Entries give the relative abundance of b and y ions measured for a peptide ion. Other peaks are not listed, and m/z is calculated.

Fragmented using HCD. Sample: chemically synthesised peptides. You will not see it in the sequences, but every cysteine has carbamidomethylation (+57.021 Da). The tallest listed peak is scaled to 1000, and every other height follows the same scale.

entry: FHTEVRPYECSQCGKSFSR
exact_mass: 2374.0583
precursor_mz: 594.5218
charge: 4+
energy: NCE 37
productMz: [175.119, 262.151, 285.135, 386.182, 387.189, 409.219, 421.203, 434.227, 496.251, 580.280, 608.763, 620.954, 624.346, 660.296, 663.968, 681.368, 697.651, 803.343, 841.398, 969.457, 1045.973, 1056.489, 1057.465]
relInt: [260, 100, 1000, 50, 50, 220, 120, 50, 860, 50, 70, 50, 170, 60, 70, 650, 300, 70, 490, 50, 50, 90, 50]
annotation: ["y1", "y2", "b2", "b3", "b9^3", "y3", "y7^2", "b7^2", "y4", "b9^2", "y10^2", "y15^3", "y5", "b10^2", "y16^3", "y6", "y17^3", "y13^2", "y7", "y8", "y17^2", "y9", "b17^2"]

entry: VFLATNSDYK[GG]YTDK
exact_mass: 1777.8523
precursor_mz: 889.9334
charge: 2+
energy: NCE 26
productMz: [147.113, 247.144, 262.140, 360.228, 363.187, 431.265, 526.251, 532.313, 624.281, 646.356, 674.804, 710.323, 766.865, 768.389, 840.399, 848.415, 931.452, 1046.479, 1133.511, 1247.554, 1253.616, 1348.602, 1416.679, 1419.639, 1532.723]
relInt: [50, 1000, 80, 620, 200, 210, 270, 70, 50, 50, 220, 290, 580, 160, 160, 50, 210, 230, 490, 590, 80, 840, 40, 680, 250]
annotation: ["y1", "b2", "y2", "b3", "y3", "b4", "y4", "b5", "y9^2", "b6", "y10^2", "y11^2", "y12^2", "y5", "y13^2", "b8", "y6", "y7", "y8", "y9", "b10", "y10", "b11", "y11", "y12"]

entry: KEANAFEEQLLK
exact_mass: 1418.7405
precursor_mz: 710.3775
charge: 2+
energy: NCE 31
productMz: [147.113, 258.145, 260.197, 329.182, 373.281, 395.690, 443.225, 460.211, 501.340, 514.262, 524.241, 580.783, 630.382, 661.330, 759.425, 790.373, 906.493, 919.416, 977.530, 1047.474, 1160.558, 1273.642]
relInt: [440, 250, 470, 40, 260, 20, 620, 80, 250, 350, 100, 50, 320, 230, 450, 220, 960, 130, 1000, 280, 220, 70]
annotation: ["y1", "b2", "y2", "b3", "y3", "b7^2", "b4", "b8^2", "y4", "b5", "b9^2", "b10^2", "y5", "b6", "y6", "b7", "y7", "b8", "y8", "b9", "b10", "b11"]

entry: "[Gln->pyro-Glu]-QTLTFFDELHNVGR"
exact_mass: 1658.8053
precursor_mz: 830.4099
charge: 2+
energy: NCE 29
productMz: [175.119, 232.140, 326.171, 331.209, 412.722, 427.219, 445.252, 470.236, 543.770, 574.287, 582.311, 608.288, 617.304, 667.828, 695.395, 721.356, 724.370, 824.437, 836.383, 939.464, 965.425, 1078.509, 1086.533, 1215.568, 1233.601, 1329.611, 1334.649, 1428.679, 1485.701]
relInt: [80, 460, 140, 210, 50, 900, 630, 80, 350, 280, 780, 20, 490, 480, 350, 110, 100, 430, 50, 790, 60, 10, 1000, 110, 420, 90, 120, 100, 20]
annotation: ["y1", "y2", "b3", "y3", "y7^2", "b4", "y4", "y8^2", "y9^2", "b5", "y5", "b10^2", "y10^2", "y11^2", "y6", "b6", "y12^2", "y7", "b7", "y8", "b8", "b9", "y9", "b10", "y10", "b11", "y11", "b12", "b13"]

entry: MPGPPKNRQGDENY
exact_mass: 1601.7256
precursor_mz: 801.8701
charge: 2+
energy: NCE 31
productMz: [182.081, 229.101, 286.122, 296.124, 383.175, 589.790, 608.323, 610.786, 654.312, 659.313, 687.823, 711.333, 736.350, 878.466, 881.375, 995.418, 1123.513, 1178.573, 1220.565, 1307.616, 1317.618, 1374.640, 1471.692]
relInt: [33, 83, 100, 50, 50, 183, 17, 83, 133, 917, 733, 267, 1000, 17, 50, 83, 33, 17, 267, 17, 117, 233, 50]
annotation: ["y1", "b2", "b3", "y2", "b4", "b11^2", "b6", "y10^2", "b12^2", "y11^2", "y12^2", "b13^2", "y13^2", "b8", "y7", "y8", "y9", "b11", "y10", "b12", "y11", "y12", "y13"]

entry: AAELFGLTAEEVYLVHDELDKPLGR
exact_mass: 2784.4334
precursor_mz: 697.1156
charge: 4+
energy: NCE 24
productMz: [143.081, 272.124, 285.690, 343.203, 385.208, 442.277, 464.267, 518.947, 521.780, 532.277, 570.372, 589.298, 590.309, 594.984, 637.999, 639.844, 661.678, 695.360, 696.386, 702.382, 733.055, 752.062, 777.917, 801.085, 803.430, 827.452, 838.779, 881.794, 891.973, 956.494, 992.013, 1042.553, 1099.079, 1127.589, 1201.124]
relInt: [481, 709, 38, 25, 316, 51, 13, 13, 25, 152, 63, 38, 89, 13, 63, 114, 139, 532, 177, 38, 190, 772, 291, 1000, 13, 165, 215, 51, 215, 291, 316, 380, 38, 152, 38]
annotation: ["b2", "b3", "y5^2", "y6^2", "b4", "y4", "y8^2", "y13^3", "y9^2", "b5", "y5", "b6", "y10^2", "y15^3", "y16^3", "y11^2", "y17^3", "y18^3", "y12^2", "b7", "y19^3", "y20^3", "y13^2", "y21^3", "b8", "y14^2", "y22^3", "y23^3", "y15^2", "y16^2", "y17^2", "y9", "y19^2", "y20^2", "y21^2"]

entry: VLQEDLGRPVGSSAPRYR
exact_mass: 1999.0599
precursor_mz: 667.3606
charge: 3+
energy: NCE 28
productMz: [213.160, 708.397, 765.910, 830.432, 894.461]
relInt: [250, 500, 500, 750, 1000]
annotation: ["b2", "y13^2", "y14^2", "y15^2", "y16^2"]

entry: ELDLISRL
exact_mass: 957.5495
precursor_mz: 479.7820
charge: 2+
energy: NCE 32
productMz: [132.102, 243.134, 288.203, 358.161, 375.235, 488.319, 601.403, 716.430, 829.514]
relInt: [30, 60, 50, 80, 890, 1000, 420, 900, 40]
annotation: ["y1", "b2", "y2", "b3", "y3", "y4", "y5", "y6", "y7"]

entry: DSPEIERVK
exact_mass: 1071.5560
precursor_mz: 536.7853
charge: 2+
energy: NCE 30
productMz: [147.113, 203.066, 402.282, 429.162, 435.756, 479.272, 531.325, 644.409, 773.452, 870.504, 926.458]
relInt: [30, 50, 30, 20, 1000, 90, 100, 180, 140, 160, 10]
annotation: ["y1", "b2", "y3", "b4", "y7^2", "y8^2", "y4", "y5", "y6", "y7", "b8"]